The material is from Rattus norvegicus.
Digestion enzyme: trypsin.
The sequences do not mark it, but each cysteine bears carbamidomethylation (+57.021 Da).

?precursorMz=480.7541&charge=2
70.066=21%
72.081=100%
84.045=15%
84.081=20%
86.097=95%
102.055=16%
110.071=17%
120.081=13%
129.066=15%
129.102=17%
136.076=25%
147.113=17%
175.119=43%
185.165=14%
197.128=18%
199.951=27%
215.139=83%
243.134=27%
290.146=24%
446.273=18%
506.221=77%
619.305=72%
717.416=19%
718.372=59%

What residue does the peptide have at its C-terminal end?
Arginine, R.

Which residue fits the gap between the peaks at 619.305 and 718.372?
Taking the difference yields 99.067, in agreement with valine (V), residue mass 99.068.

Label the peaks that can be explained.
immonium V 72.081
immonium E-H2O 84.045
immonium L/I 86.097
a1 102.055
y1 175.119
a2 215.139
b2 243.134
y2 290.146
y4 506.221
y5 619.305
y6 718.372

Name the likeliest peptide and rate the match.
EIVLSEDR (very strong)

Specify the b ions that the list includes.
b2.

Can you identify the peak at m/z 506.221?
Ion: y4. m/z: 506.221. Corresponds to the last 4 residues (SEDR), charge 1+.

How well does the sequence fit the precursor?
Calculated m/z: 480.7535; error: +1.3 ppm.

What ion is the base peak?
Peak at m/z 72.081, assigned immonium V: the immonium ion of valine.